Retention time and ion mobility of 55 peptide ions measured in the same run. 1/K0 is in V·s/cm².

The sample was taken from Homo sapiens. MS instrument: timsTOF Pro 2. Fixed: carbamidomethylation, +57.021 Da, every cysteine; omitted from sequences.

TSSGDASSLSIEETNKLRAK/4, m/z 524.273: 24.2 min, 1/K0 0.797
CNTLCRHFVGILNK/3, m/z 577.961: 28.1 min, 1/K0 0.807
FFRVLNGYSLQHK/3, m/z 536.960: 30.1 min, 1/K0 0.816
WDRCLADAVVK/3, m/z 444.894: 28.4 min, 1/K0 0.720
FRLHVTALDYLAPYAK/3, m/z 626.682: 38.8 min, 1/K0 0.875
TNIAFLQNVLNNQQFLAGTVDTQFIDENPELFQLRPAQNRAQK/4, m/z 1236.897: 50.6 min, 1/K0 1.218
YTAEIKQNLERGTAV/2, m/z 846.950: 25.7 min, 1/K0 1.080
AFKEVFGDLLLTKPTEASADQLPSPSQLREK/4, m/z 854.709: 38.9 min, 1/K0 1.067
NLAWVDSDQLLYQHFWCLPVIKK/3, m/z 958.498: 47.2 min, 1/K0 1.083
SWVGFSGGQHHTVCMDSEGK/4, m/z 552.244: 26.2 min, 1/K0 0.842
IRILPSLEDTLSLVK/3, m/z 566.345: 44.1 min, 1/K0 0.859
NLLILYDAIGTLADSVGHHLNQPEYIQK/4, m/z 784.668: 53.3 min, 1/K0 0.959
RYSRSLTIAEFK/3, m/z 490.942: 25.6 min, 1/K0 0.811
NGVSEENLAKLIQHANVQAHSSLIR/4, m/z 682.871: 41.1 min, 1/K0 0.873
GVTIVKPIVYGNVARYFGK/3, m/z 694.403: 37.0 min, 1/K0 0.975
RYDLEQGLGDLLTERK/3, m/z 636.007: 37.0 min, 1/K0 0.912
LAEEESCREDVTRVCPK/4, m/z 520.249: 20.2 min, 1/K0 0.826
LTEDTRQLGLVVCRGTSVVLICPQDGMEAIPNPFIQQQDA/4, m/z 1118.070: 47.9 min, 1/K0 1.016
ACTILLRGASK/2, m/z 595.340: 23.0 min, 1/K0 0.916
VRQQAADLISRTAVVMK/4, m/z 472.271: 29.2 min, 1/K0 0.807
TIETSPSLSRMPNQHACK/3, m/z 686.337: 21.6 min, 1/K0 0.910
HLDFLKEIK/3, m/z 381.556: 29.8 min, 1/K0 0.724
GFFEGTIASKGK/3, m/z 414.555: 27.0 min, 1/K0 0.713
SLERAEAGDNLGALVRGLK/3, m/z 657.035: 33.3 min, 1/K0 0.937
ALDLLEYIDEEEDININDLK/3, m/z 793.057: 51.5 min, 1/K0 0.971
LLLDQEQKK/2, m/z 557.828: 20.8 min, 1/K0 0.891
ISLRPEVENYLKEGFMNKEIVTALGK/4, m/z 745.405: 41.7 min, 1/K0 0.975
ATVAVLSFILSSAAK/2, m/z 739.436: 50.5 min, 1/K0 1.025
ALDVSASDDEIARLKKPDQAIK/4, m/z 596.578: 28.4 min, 1/K0 0.873
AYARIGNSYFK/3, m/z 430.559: 25.5 min, 1/K0 0.735
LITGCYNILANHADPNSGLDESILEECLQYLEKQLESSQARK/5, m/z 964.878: 50.0 min, 1/K0 1.095
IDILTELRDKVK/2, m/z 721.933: 36.5 min, 1/K0 1.024
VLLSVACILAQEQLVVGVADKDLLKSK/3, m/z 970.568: 51.7 min, 1/K0 1.103
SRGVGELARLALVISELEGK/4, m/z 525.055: 47.0 min, 1/K0 0.780
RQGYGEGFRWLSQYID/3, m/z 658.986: 41.4 min, 1/K0 0.792
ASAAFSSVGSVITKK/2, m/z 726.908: 28.3 min, 1/K0 1.037
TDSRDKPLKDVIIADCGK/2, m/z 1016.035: 24.2 min, 1/K0 1.116
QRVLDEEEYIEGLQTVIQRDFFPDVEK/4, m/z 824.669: 50.8 min, 1/K0 0.960
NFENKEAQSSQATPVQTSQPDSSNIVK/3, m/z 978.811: 24.0 min, 1/K0 0.993
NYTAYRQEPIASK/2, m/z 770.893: 20.6 min, 1/K0 0.985
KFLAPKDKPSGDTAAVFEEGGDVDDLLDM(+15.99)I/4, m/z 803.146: 42.9 min, 1/K0 0.878
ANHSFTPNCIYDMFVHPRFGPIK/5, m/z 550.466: 41.4 min, 1/K0 0.808
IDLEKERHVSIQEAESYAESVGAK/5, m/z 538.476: 33.5 min, 1/K0 0.801
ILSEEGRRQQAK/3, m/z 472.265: 12.5 min, 1/K0 0.718
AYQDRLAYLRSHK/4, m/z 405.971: 21.7 min, 1/K0 0.727
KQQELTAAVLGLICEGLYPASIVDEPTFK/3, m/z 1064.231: 53.2 min, 1/K0 1.082
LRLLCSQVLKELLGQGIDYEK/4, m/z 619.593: 44.5 min, 1/K0 0.840
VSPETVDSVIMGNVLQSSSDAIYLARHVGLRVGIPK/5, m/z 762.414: 53.1 min, 1/K0 0.965
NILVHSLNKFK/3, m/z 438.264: 26.1 min, 1/K0 0.724
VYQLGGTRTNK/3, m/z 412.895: 17.9 min, 1/K0 0.743
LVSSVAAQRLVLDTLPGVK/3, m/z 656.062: 39.7 min, 1/K0 0.892
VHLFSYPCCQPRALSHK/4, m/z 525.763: 25.9 min, 1/K0 0.776
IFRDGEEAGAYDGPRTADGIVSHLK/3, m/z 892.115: 29.7 min, 1/K0 0.980
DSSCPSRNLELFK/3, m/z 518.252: 29.9 min, 1/K0 0.762
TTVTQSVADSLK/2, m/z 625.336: 28.2 min, 1/K0 0.950